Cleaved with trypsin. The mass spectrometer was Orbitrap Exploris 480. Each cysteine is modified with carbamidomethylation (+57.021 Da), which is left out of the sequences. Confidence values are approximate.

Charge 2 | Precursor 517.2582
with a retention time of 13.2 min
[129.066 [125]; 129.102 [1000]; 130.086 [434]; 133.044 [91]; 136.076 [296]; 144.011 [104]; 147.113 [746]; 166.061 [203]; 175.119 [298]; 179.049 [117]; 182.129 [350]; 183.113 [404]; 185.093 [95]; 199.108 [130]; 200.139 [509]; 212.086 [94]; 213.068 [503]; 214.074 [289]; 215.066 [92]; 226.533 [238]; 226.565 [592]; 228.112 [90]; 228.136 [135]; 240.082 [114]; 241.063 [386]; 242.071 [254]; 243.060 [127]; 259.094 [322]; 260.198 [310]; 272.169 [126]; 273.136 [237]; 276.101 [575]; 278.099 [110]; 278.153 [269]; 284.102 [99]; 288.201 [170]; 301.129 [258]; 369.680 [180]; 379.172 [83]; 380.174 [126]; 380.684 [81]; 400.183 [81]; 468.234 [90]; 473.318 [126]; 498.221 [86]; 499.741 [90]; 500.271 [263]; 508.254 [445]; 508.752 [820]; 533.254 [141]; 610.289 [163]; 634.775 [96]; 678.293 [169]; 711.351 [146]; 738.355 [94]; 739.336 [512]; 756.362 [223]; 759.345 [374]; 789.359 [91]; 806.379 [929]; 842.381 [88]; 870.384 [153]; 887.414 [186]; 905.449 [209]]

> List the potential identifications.
QVGARDEMK [probable]

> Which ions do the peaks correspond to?
- y1, 147.113
- y2, 278.153
- y7, 806.379
- y8, 905.449
- b2, 228.136
- b7, 756.362
- y1-H2O, 129.102
- y1-NH3, 130.086
- y7-NH3, 789.359
- b6-NH3, 610.289
- b7-H2O, 738.355
- b7-NH3, 739.336
- b7-H2O 2+, 369.680
- b8-NH3, 870.384
- a2, 200.139
- precursor-H2O 2+, 508.254

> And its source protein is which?
PSP1 C-terminal domain-containing protein (CBS1_09185, A0ABX5QTT0), residues 148 to 156.

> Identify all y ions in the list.
y1, y2, y7 and y8.

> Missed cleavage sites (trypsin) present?
The count is 1, after R5.

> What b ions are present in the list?
b2 and b7.